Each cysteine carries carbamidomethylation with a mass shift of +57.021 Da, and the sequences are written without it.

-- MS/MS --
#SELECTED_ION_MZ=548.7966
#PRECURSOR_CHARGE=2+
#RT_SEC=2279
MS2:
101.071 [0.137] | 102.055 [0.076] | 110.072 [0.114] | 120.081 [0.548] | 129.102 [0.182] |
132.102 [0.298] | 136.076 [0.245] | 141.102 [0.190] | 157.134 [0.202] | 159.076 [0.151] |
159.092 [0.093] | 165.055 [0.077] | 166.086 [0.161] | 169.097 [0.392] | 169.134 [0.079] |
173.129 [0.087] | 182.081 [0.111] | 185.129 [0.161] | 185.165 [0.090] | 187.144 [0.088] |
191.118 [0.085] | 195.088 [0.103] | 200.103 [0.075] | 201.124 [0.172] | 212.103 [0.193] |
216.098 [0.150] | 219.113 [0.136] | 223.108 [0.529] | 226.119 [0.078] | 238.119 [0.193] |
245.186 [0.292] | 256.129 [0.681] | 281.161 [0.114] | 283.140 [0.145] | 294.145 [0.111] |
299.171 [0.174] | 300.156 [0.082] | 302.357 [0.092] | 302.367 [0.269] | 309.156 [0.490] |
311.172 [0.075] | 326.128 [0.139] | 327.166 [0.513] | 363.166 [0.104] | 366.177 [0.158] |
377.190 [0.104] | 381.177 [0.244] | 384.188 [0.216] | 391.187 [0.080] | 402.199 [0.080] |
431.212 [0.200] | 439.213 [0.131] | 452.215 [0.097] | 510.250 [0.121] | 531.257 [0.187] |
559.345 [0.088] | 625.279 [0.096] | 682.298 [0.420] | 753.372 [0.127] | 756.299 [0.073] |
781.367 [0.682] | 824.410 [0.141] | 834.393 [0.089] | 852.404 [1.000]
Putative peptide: GHMLADGVAIL (99%)
Formula: C48H81N13O14S
Monoisotopic mass: 1095.5747 Da
Intensity explained: 31%
Bonds covered: 9 of 10
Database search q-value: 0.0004
From protein: NADH-quinone oxidoreductase subunit D (nuoD, Q5ZRU1)
Residues: 395-405
Peptide ends: one end was not made by the enzyme
Stretches of unproven order: G1-H2
Explained peaks:
132.102: y1
245.186: y2
195.088: b2
326.128: b3
439.213: b4
510.250: b5
625.279: b6
682.298: b7
781.367: b8
391.187: b8++
852.404: b9
834.393: b9-H2O
753.372: a8
824.410: a9
300.156: int LAD
110.072: imm. H

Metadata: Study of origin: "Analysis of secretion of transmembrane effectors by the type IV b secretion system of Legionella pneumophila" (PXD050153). Organism(s): Legionella pneumophila. Proteins were cut into peptides with trypsin. Mass spectrometer Q Exactive, fragmentation HCD.